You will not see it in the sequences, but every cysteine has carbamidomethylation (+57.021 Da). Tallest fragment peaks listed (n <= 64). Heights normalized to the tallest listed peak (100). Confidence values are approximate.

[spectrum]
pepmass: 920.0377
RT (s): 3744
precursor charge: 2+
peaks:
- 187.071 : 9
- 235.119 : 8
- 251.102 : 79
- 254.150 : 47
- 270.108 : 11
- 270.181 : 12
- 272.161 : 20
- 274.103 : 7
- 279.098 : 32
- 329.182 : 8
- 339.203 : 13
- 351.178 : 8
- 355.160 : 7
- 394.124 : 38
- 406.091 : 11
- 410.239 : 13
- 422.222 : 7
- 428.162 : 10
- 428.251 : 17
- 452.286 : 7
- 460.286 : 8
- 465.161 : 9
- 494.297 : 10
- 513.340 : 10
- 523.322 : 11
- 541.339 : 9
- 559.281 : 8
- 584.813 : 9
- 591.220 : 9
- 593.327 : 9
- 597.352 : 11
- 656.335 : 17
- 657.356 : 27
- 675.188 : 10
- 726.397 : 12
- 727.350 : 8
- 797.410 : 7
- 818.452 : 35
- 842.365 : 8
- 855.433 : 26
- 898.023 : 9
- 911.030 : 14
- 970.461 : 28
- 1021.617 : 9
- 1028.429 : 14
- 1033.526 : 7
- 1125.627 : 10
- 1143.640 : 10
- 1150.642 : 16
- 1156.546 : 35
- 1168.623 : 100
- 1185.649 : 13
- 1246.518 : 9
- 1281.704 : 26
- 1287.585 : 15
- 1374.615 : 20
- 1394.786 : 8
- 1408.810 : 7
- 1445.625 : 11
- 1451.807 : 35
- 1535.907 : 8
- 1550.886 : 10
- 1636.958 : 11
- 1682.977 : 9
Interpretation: ASLVGLLPNRPFNAITR
Estimated confidence: 90%
Error: +4.5 ppm | Cleavages seen: 6 of 16
What each peak is:
y4: 460.286
y7: 818.452
y10: 1185.649
y10++: 593.327
b3: 272.161
b5: 428.251
b6: 541.339
b10: 1021.617
y10-NH3: 1168.623
y10-NH3++: 584.813
y11-NH3: 1281.704
y12-NH3: 1394.786
y13-NH3: 1451.807
y14-NH3: 1550.886
b3-H2O: 254.150
b5-H2O: 410.239
b6-H2O: 523.322
a6: 513.340
parent-H2O++: 911.030
int. LVG: 270.181
Probably mixed in: DYDASMWDEEFFRK (2+), giving b2 279.098, b3 394.124, b4 465.161, y4 597.352, y5 726.397, y6 855.433, y7 970.461, y8 1156.546, y9 1287.585, y10 1374.615

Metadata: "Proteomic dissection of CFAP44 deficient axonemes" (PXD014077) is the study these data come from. Sample: Leishmania mexicana MHOM/GT/2001/U1103. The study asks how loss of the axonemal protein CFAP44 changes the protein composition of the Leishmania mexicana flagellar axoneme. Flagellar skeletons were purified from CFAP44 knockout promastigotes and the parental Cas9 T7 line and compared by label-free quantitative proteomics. Sample conditions: strain: MHOM/GT/2001/U1103 Cas9 T7; material: flagellar skeletons (axonemes) of promastigotes; genotype: parental (Cas9 T7); extract: detergent- and salt-insoluble flagellar skeleton fraction. enzyme=trypsin. Instrument used: Q Exactive. Fragmentation used: HCD.